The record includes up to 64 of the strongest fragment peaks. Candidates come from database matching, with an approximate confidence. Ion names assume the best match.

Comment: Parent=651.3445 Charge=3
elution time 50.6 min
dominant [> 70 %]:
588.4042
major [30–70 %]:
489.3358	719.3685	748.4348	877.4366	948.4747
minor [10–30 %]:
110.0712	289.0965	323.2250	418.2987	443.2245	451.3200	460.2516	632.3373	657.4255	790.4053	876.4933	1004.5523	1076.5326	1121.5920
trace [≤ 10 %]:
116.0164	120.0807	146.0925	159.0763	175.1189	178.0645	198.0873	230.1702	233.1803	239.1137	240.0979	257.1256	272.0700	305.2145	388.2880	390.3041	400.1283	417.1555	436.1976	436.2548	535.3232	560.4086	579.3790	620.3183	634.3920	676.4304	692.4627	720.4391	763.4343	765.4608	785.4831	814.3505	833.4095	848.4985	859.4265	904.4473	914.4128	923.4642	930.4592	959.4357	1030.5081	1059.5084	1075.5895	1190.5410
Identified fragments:
- 159.08: AS internal
- 175.12: y1
- 257.13: QQ internal
- 289.10: C(+57.02)Q internal
- 305.21: cleaved tag
- 390.30: a1
- 417.16: C(+57.02)QQ internal
- 418.30: b1
- 443.22: y4-NH3
- 460.25: y4
- 489.34: b2
- 560.41: a3
- 588.40: b3
- 632.34: y6
- 719.37: y7
- 720.44: a4
- 748.43: b4
- 790.41: y8
- 848.50: a5
- 859.43: y9-H2O
- 876.49: b5
- 877.44: y9
- 930.46: y10-H2O
- 948.47: y10
- 1004.55: b6
- 1059.51: y11-NH3
- 1075.59: b7
- 1076.53: y11
First choice: (+304.21)-LAVC(+57.02)QQASASATPTSR
Assignment confidence: 99%
Lower-ranked matches: none
Formula: C74[13C]7H139N23[15N]2O28S | Calculated mass: 1951.0118 Da | Precursor error: -0.0 ppm | Explained intensity: 71% | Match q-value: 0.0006 | Order not fixed by the main ion series: A11-T12, P13-S15

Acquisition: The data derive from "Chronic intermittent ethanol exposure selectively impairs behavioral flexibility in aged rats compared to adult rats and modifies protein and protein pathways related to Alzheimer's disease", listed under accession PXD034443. The material is from Rattus norvegicus. The sample: material: hippocampus; time: young adult (8 weeks old at start); tmt mix: ethanol gavage and water gavage rats; fraction: 6. The digestion used trypsin. Data were collected on Q Exactive HF.